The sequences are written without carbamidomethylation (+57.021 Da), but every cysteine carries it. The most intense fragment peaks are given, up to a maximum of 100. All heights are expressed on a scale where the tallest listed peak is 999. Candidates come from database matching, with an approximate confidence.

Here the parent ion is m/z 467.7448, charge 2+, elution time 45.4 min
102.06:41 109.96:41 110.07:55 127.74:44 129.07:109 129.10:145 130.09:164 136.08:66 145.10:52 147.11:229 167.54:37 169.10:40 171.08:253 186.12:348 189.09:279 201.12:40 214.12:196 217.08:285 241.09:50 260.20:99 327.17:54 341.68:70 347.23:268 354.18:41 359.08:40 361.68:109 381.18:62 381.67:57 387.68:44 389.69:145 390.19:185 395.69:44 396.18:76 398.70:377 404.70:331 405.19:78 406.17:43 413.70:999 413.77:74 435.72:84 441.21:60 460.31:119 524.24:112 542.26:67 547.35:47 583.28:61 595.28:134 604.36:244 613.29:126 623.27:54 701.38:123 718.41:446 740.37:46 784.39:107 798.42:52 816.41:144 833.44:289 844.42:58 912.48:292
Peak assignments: 147.11: y_1 | 260.20: y_2 | 347.23: y_3 | 460.31: y_4 | 547.35: y_5 | 604.36: y_6 | 718.41: y_7 | 833.44: y_8 | 217.08: b_2 | 129.10: y_1-H2O | 130.09: y_1-NH3 | 701.38: y_7-NH3 | 816.41: y_8-NH3 | 189.09: a_2
First choice: TDNGSISIK
Est. probability: 99%
Not ruled out: -
Mods: none; Chemical formula: C38H67N11O16; Protein match: MICOS complex subunit MIC19 (MIC19, P43594); Species: Saccharomyces cerevisiae; Measured neutral mass: 933.475 Da

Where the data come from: Organism(s): Saccharomyces cerevisiae. Conditions of this sample: material: mitochondria. Proteins were cut into peptides with trypsin. These spectra were measured on Orbitrap Exploris 480.